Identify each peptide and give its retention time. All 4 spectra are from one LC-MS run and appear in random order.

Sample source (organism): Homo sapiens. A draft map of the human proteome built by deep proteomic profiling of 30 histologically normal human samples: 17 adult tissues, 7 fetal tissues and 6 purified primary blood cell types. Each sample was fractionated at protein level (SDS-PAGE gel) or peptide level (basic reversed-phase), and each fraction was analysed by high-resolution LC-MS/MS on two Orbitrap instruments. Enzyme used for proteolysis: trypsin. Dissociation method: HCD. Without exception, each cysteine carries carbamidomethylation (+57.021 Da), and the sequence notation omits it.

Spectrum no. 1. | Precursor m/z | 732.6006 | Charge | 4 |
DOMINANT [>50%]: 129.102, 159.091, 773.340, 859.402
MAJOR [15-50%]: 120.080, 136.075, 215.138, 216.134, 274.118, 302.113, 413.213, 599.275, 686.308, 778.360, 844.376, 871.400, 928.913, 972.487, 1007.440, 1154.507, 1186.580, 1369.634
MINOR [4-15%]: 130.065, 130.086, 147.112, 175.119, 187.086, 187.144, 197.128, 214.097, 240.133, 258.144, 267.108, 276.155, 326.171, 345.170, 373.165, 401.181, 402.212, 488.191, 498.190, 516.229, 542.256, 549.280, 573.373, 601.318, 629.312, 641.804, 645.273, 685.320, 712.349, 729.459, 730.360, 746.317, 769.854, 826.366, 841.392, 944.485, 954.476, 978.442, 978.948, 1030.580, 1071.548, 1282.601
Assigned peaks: 147.112 [y(1)]; 276.155 [y(2)]; 413.213 [y(3)]; 542.256 [y(4)]; 599.275 [y(5)]; 686.308 [y(6)]; 773.340 [y(7)]; 844.376 [y(8)]; 1007.440 [y(9)]; 1154.507 [y(10)]; 1282.601 [y(11)]; 641.804 [y(11)++]; 1369.634 [y(12)]; 685.320 [y(12)++]; 778.360 [y(13)++]; 871.400 [y(14)++]; 928.913 [y(15)++]; 978.442 [y(16)++]; 215.138 [b(2)]; 601.318 [b(5)]; 730.360 [b(6)]; 859.402 [b(7)]; 972.487 [b(8)]; 1071.548 [b(9)]; 1186.580 [b(10)]; 129.102 [y(1)-H2O]; 130.086 [y(1)-NH3]; 258.144 [y(2)-H2O]; 826.366 [y(8)-H2O]; 769.854 [y(13)-NH3++]; 197.128 [b(2)-H2O]; 326.171 [b(3)-H2O]; 712.349 [b(6)-H2O]; 841.392 [b(7)-H2O]; 954.476 [b(8)-H2O]; 187.144 [a(2)]; 944.485 [a(8)]; 216.134 [internal-SK]; 267.108 [internal-EH]; 274.118 [internal-WS]; 302.113 [internal-DW]; 345.170 [internal-WW-CO]; 373.165 [internal-WW]; 401.181 [internal-VDW]; 402.212 [internal-WSK]; 488.191 [internal-DWW]; 516.229 [internal-EKEE]; 549.280 [internal-WSKF]; 120.080 [immonium F]; 136.075 [immonium Y]; 159.091 [immonium W]; 978.948 [y(16)++ M+1]
Top candidate: LTEKEEEIVDWWSKFYASSGEHEK
Certainty: 0.99
Not ruled out: none
Elution time: 56.9 minutes

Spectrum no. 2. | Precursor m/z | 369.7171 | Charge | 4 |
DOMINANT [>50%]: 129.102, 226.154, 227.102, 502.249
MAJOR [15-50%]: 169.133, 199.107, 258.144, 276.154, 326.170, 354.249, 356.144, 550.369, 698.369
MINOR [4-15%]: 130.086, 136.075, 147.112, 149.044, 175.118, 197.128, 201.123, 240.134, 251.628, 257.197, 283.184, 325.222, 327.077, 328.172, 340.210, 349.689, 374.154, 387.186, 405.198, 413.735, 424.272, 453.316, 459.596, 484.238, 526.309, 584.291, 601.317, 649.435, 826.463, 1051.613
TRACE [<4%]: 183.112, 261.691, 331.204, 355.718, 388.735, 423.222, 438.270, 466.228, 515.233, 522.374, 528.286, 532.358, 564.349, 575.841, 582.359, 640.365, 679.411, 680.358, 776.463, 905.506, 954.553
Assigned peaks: 147.112 [y(1)]; 276.154 [y(2)]; 405.198 [y(3)]; 502.249 [y(4)]; 251.628 [y(4)++]; 601.317 [y(5)]; 698.369 [y(6)]; 349.689 [y(6)++]; 826.463 [y(7)]; 413.735 [y(7)++]; 954.553 [y(8)]; 1051.613 [y(9)]; 526.309 [y(9)++]; 575.841 [y(10)++]; 640.365 [y(11)++]; 459.596 [y(12)+++]; 197.128 [b(2)]; 326.170 [b(3)]; 438.270 [b(8)++]; 129.102 [y(1)-H2O]; 130.086 [y(1)-NH3]; 258.144 [y(2)-H2O]; 387.186 [y(3)-H2O]; 484.238 [y(4)-H2O]; 584.291 [y(5)-NH3]; 680.358 [y(6)-H2O]; 169.133 [a(2)]; 199.107 [internal-PE-CO]; 226.154 [internal-PK]; 227.102 [internal-PE]; 257.197 [internal-KK]; 325.222 [internal-VPK]; 354.249 [internal-PKK]; 356.144 [internal-PEE]; 423.222 [internal-PEVP]; 453.316 [internal-VPKK]; 550.369 [internal-PKKPV]; 679.411 [internal-PEVPKK]
Top candidate: VPEVPKKPVPEEK
Certainty: 0.99
Not ruled out: none
Elution time: 19.7 minutes

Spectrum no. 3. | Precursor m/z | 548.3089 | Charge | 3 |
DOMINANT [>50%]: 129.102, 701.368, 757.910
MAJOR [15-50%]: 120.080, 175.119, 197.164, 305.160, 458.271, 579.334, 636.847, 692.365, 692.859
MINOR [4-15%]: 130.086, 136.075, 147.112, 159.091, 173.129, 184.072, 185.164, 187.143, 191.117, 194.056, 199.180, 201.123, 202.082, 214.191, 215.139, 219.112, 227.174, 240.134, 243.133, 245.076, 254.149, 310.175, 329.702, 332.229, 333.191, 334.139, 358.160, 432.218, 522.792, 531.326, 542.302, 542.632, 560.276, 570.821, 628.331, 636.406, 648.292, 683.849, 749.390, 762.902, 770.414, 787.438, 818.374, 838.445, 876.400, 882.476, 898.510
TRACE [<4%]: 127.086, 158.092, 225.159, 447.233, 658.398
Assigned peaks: 175.119 [y(1)]; 658.398 [y(5)]; 329.702 [y(5)++]; 787.438 [y(6)]; 458.271 [y(7)++]; 522.792 [y(8)++]; 579.334 [y(9)++]; 636.847 [y(10)++]; 701.368 [y(11)++]; 757.910 [y(12)++]; 158.092 [y(1)-NH3]; 770.414 [y(6)-NH3]; 898.510 [y(7)-NH3]; 570.821 [y(9)-NH3++]; 628.331 [y(10)-NH3++]; 692.365 [y(11)-H2O++]; 692.859 [y(11)-NH3++]; 749.390 [y(12)-NH3++]; 225.159 [b(2)-NH3]; 214.191 [a(2)]; 542.302 [precursor-H2O+++]; 542.632 [precursor-NH3+++]; 215.139 [internal-IE-CO]; 243.133 [internal-IE]; 245.076 [internal-ED]; 358.160 [internal-IED]
Top candidate: KIEDLEKEVVRER
Certainty: 0.99
Not ruled out: none
Elution time: 30.3 minutes

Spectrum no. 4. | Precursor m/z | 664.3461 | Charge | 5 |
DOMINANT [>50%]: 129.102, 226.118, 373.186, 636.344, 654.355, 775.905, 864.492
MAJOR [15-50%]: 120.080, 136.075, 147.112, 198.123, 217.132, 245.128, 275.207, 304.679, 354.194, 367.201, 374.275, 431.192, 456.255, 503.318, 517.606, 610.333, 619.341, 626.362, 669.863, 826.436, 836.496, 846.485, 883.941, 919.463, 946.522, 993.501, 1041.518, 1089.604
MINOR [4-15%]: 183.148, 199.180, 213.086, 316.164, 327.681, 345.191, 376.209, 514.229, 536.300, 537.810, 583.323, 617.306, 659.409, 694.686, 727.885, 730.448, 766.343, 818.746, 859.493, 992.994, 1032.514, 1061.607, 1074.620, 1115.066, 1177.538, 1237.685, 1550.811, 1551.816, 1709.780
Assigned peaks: 147.112 [y(1)]; 275.207 [y(2)]; 374.275 [y(3)]; 503.318 [y(4)]; 659.409 [y(6)]; 730.448 [y(7)]; 859.493 [y(8)]; 946.522 [y(9)]; 1074.620 [y(10)]; 537.810 [y(10)++]; 1237.685 [y(11)]; 619.341 [y(11)++]; 669.863 [y(12)++]; 1550.811 [y(14)]; 775.905 [y(14)++]; 517.606 [y(14)+++]; 826.436 [y(15)++]; 883.941 [y(16)++]; 919.463 [y(17)++]; 992.994 [y(18)++]; 1041.518 [y(19)++]; 694.686 [y(19)+++]; 1115.066 [y(20)++]; 818.746 [y(22)+++]; 456.255 [b(4)]; 654.355 [b(6)]; 327.681 [b(6)++]; 376.209 [b(7)++]; 864.492 [b(8)]; 1089.604 [b(10)]; 1551.816 [b(14)]; 129.102 [y(1)-H2O]; 120.080 [b(2)-NH3++]; 636.344 [b(6)-H2O]; 367.201 [b(7)-H2O++]; 846.485 [b(8)-H2O]; 536.300 [b(10)-H2O++]; 610.333 [b(11)-NH3++]; 1032.514 [b(19)-NH3++]; 626.362 [a(6)]; 836.496 [a(8)]; 1061.607 [a(10)]; 198.123 [internal-PQ-CO]; 213.086 [internal-PD]; 217.132 [internal-FP-CO]; 226.118 [internal-PQ]; 245.128 [internal-FP]; 316.164 [internal-PFA]; 373.186 [internal-PQF]; 431.192 [internal-PFAD]; 583.323 [internal-PLPQF]; 617.306 [internal-PQFPF]; 136.075 [immonium Y]; 993.501 [y(18)++ M+1]
Top candidate: VRAEPTPLPQFPFADTPDTYKSEAGVEVKK
Certainty: 0.99
Not ruled out: none
Elution time: 44.0 minutes